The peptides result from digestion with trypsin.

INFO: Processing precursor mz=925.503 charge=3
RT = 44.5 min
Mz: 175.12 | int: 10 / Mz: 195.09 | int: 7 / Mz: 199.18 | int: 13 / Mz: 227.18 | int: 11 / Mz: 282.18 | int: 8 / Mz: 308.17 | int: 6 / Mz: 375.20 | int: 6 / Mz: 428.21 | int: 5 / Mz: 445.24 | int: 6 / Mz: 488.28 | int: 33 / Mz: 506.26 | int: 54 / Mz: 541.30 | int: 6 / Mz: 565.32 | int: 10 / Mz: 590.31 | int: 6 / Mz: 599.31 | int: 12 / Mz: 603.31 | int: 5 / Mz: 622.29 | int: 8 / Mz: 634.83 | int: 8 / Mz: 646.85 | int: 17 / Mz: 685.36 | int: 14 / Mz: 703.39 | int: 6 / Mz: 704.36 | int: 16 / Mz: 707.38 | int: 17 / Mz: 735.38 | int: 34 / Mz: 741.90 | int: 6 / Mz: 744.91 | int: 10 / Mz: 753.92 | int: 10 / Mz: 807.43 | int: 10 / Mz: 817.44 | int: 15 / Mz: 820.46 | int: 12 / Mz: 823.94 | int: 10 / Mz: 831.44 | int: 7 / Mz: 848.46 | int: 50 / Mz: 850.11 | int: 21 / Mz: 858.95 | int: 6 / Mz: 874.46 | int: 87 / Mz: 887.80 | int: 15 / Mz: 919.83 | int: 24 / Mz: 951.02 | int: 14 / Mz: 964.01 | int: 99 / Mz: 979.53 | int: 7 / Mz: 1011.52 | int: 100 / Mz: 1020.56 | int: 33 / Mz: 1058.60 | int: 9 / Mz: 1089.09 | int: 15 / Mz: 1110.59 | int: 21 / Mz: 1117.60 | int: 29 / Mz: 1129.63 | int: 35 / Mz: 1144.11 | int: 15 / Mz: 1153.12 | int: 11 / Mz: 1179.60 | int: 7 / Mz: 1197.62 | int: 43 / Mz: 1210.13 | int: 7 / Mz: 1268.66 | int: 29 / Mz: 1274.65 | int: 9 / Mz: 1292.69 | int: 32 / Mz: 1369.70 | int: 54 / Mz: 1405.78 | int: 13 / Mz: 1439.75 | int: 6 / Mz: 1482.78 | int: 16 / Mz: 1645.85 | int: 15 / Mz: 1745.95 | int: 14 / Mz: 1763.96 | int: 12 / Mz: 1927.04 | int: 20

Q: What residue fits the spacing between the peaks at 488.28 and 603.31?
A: Observed 115.03, residue mass 115.03, matched to aspartate (D).

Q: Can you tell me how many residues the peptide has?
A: Residues: 26.

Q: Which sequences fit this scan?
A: ILENAGHLPLAYITASVHGLTDIAER - 0.99

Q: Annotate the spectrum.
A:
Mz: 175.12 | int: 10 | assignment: y1 / Mz: 195.09 | int: 7 | assignment: GH internal / Mz: 199.18 | int: 13 | assignment: a2 / Mz: 227.18 | int: 11 | assignment: b2 / Mz: 282.18 | int: 8 | assignment: PLA internal / Mz: 308.17 | int: 6 | assignment: GHL internal / Mz: 375.20 | int: 6 | assignment: y3 / Mz: 428.21 | int: 5 | assignment: LENA internal / Mz: 445.24 | int: 6 | assignment: PLAY internal / Mz: 488.28 | int: 33 | assignment: y4 / Mz: 506.26 | int: 54 | assignment: y9²⁺ / Mz: 541.30 | int: 6 | assignment: b5 / Mz: 565.32 | int: 10 | assignment: b11²⁺ / Mz: 590.31 | int: 6 | assignment: y11-H2O²⁺ / Mz: 599.31 | int: 12 | assignment: y11²⁺ / Mz: 603.31 | int: 5 | assignment: y5 / Mz: 622.29 | int: 8 | assignment: ? / Mz: 634.83 | int: 8 | assignment: y12²⁺ / Mz: 646.85 | int: 17 | assignment: b12²⁺ / Mz: 685.36 | int: 14 | assignment: y13²⁺ / Mz: 703.39 | int: 6 | assignment: b13²⁺ / Mz: 704.36 | int: 16 | assignment: y6 / Mz: 707.38 | int: 17 | assignment: a7 / Mz: 735.38 | int: 34 | assignment: b7 / Mz: 741.90 | int: 6 | assignment: y14²⁺ / Mz: 744.91 | int: 10 | assignment: b14-H2O²⁺ / Mz: 753.92 | int: 10 | assignment: b14²⁺ / Mz: 807.43 | int: 10 | assignment: ? / Mz: 817.44 | int: 15 | assignment: y7 / Mz: 820.46 | int: 12 | assignment: a8 / Mz: 823.94 | int: 10 | assignment: b16-H2O²⁺ / Mz: 831.44 | int: 7 | assignment: b8-NH3 / Mz: 848.46 | int: 50 | assignment: b8 / Mz: 850.11 | int: 21 | assignment: y24³⁺ / Mz: 858.95 | int: 6 | assignment: y16²⁺ / Mz: 874.46 | int: 87 | assignment: y8 / Mz: 887.80 | int: 15 | assignment: y25³⁺ / Mz: 919.83 | int: 24 | assignment: precursor-NH3³⁺ / Mz: 951.02 | int: 14 | assignment: b18²⁺ / Mz: 964.01 | int: 99 | assignment: y18²⁺ / Mz: 979.53 | int: 7 | assignment: b19²⁺ / Mz: 1011.52 | int: 100 | assignment: y9 / Mz: 1020.56 | int: 33 | assignment: y19²⁺ / Mz: 1058.60 | int: 9 | assignment: b10 / Mz: 1089.09 | int: 15 | assignment: y20²⁺ / Mz: 1110.59 | int: 21 | assignment: y10 / Mz: 1117.60 | int: 29 | assignment: y21²⁺ / Mz: 1129.63 | int: 35 | assignment: b11 / Mz: 1144.11 | int: 15 | assignment: b22²⁺ / Mz: 1153.12 | int: 11 | assignment: y22²⁺ / Mz: 1179.60 | int: 7 | assignment: y11-H2O / Mz: 1197.62 | int: 43 | assignment: y11 / Mz: 1210.13 | int: 7 | assignment: y23²⁺ / Mz: 1268.66 | int: 29 | assignment: y12 / Mz: 1274.65 | int: 9 | assignment: y24²⁺ / Mz: 1292.69 | int: 32 | assignment: b12 / Mz: 1369.70 | int: 54 | assignment: y13 / Mz: 1405.78 | int: 13 | assignment: b13 / Mz: 1439.75 | int: 6 | assignment: ? / Mz: 1482.78 | int: 16 | assignment: y14 / Mz: 1645.85 | int: 15 | assignment: y15 / Mz: 1745.95 | int: 14 | assignment: b17-H2O / Mz: 1763.96 | int: 12 | assignment: b17 / Mz: 1927.04 | int: 20 | assignment: y18